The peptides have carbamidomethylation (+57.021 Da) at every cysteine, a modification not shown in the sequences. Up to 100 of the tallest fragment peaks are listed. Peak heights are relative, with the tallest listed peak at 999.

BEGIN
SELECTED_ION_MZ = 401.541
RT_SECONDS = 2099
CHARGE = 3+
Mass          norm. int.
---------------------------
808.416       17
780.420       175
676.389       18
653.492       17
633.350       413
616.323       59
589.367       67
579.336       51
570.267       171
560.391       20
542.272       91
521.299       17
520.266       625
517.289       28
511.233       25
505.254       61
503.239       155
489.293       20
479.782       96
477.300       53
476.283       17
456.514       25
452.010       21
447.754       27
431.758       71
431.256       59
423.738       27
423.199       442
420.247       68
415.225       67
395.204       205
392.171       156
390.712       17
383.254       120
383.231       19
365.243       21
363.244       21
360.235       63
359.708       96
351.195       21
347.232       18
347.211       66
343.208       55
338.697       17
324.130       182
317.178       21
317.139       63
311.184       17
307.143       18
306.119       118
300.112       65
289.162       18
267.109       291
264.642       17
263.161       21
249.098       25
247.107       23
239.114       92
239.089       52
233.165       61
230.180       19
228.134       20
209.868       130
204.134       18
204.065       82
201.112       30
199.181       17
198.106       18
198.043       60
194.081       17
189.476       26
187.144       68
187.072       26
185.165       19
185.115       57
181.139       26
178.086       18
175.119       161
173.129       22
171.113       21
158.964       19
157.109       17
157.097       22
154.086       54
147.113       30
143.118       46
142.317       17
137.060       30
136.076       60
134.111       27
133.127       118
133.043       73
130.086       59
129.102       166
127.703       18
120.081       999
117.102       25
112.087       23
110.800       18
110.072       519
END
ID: HEGVFICRGK
Est. probability: 99%
PTMs: only the fixed ones; Formula: C52H83N17O14S; Theoretical neutral mass: 1201.6026 Da; Intensity explained: 64%; Bond coverage: 8 of 9; Precursor neutral mass: 1201.601 Da; Order taken from the database: H1-E2
Fragment annotation:
147.113  y1
204.134  y2
360.235  y3
520.266  y4
633.350  y5
317.178  y5 2+
780.420  y6
390.712  y6 2+
267.109  b2
324.130  b3
423.199  b4
570.267  b5
129.102  y1-H2O
130.086  y1-NH3
343.208  y3-NH3
503.239  y4-NH3
616.323  y5-NH3
249.098  b2-H2O
306.119  b3-H2O
239.114  a2
395.204  a4
542.272  a5
157.097  internal-GV
187.072  internal-EG
317.139  internal-CR
110.072  imm. H
112.087  imm. R-NH3
120.081  imm. F
133.043  imm. C(cam)

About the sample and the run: Origin (species): Homo sapiens. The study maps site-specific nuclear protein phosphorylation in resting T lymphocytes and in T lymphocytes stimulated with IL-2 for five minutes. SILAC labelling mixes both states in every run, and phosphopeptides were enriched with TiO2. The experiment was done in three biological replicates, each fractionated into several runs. The sample: material: T lymphocyte nuclei; extract: TiO2 phosphopeptide enrichment; silac mix: resting vs IL-2 stimulated 5 min. Protease used: trypsin. Peptides were fragmented with HCD.